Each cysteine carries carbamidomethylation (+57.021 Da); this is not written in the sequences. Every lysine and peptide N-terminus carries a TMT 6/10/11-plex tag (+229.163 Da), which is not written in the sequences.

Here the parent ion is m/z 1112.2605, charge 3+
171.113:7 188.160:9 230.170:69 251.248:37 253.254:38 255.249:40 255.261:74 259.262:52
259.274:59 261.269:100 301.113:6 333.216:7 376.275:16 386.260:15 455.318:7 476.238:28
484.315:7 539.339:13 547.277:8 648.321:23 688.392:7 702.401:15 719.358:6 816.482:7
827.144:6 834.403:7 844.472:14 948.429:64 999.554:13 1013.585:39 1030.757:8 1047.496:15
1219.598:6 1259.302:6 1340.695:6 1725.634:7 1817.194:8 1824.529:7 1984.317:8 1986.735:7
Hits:
* MDATANDVPKPYEVQGFPTIYYK, 0.90
Modified residues: only the fixed ones; Theoretical neutral mass: 3333.7564 Da; Mass error: +1.0 ppm; Explained intensity: 37%; Cleavages seen: 10 of 22; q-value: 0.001; Protein match: Protein disulfide-isomerase (MGAL_10B041861, A0A8B6G1S8); Location: 420-442; Order not fixed by the main ion series: M1-D2, N6-D7, P9-F17, P18-I20
Fragment annotation:
| m/z | ion |
|---|---|
| 230.170 | whole tag |
| 948.429 | b7 |
| 1013.585 | y6 |
| 476.238 | b2 |
| 648.321 | b4 |
| 376.275 | y1 |
| 702.401 | y3 |
| 1047.496 | b8 |
| 844.472 | int PKPYE |
| 539.339 | y2 |
| 547.277 | b3 |
| 333.216 | a1 |
| 719.358 | b5 |
| 301.113 | int AND |

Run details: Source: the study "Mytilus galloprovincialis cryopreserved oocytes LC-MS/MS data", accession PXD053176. The sample under study is from Mytilus galloprovincialis. Conditions of this sample: material: oocytes; multiplexed conditions: seawater control, DMSO 1.5 M, ethylene glycol 1.5 M, each cryoprotectant with flash freezing or monitored slow freezing; fraction: 6. The proteins had been digested by trypsin. MS used: LTQ Orbitrap Elite.